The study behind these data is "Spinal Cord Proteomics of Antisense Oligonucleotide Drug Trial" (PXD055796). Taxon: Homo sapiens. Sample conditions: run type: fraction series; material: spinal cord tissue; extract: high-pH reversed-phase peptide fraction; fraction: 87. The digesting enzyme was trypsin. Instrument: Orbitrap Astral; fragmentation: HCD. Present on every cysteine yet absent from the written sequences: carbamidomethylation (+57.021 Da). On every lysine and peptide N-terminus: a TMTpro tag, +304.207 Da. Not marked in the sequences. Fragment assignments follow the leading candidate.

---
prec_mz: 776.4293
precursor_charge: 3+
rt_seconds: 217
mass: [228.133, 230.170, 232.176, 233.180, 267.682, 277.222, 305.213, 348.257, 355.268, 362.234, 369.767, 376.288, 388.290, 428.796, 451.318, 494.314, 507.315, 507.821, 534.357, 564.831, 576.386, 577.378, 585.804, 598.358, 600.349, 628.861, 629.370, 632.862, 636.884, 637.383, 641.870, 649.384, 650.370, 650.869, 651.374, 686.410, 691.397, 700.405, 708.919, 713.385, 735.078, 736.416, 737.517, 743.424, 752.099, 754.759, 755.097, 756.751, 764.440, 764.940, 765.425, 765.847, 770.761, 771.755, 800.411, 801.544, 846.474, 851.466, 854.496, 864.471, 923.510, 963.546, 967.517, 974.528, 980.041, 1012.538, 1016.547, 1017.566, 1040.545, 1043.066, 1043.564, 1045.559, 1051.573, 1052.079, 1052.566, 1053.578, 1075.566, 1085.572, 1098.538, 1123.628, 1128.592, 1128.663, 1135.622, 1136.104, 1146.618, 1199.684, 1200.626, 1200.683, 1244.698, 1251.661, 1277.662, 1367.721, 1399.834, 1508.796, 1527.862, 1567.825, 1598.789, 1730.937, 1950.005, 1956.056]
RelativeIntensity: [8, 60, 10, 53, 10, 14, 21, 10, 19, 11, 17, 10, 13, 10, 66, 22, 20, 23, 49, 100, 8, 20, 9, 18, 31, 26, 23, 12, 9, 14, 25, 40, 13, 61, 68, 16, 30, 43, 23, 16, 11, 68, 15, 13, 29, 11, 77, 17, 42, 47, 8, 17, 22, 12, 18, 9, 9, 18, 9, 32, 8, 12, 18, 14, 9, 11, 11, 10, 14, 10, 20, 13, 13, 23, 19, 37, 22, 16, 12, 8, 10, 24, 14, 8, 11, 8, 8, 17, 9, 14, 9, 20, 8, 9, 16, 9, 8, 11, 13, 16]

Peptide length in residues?
12 residues long.

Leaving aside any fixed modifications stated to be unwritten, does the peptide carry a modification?
Yes, modified as follows: oxidation on M11.

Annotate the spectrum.
305.213 [cleaved tag]; 451.318 [y1]; 507.315 [b3++]; 507.821 [b3++ M+1]; 534.357 [y2-CH4SO]; 564.831 [b4++]; 598.358 [y2]; 600.349 [b5++]; 641.870 [b6-H2O++]; 649.384 [y3-CH4SO]; 650.869 [b6++]; 651.374 [b6++ M+1]; 691.397 [b7-H2O++]; 700.405 [b7++]; 713.385 [y3]; 736.416 [y4-CH4SO]; 737.517 [b1]; 755.097 [prec-CH4SO+++]; 764.440 [b8++]; 764.940 [b8++ M+1]; 770.761 [prec-NH3+++]; 800.411 [y4]; 864.471 [y5-CH4SO]; 963.546 [y6-CH4SO]; 1128.592 [y7]; 1128.663 [b4]; 1135.622 [y8-CH4SO]; 1199.684 [b5]; 1399.834 [b7]; 1527.862 [b8]

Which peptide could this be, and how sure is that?
- KFEDATVQSDM[Oxidation]K (0.99)

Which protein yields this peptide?
Heat shock-related 70 kDa protein 2 (HSPA2, P54652), residues 78 to 89.

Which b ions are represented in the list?
b1, b3, b4, b5, b6, b7 and b8.

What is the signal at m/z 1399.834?
Identity of m/z 1399.834: b7 - the first 7 residues (KFEDATV), charge 1+.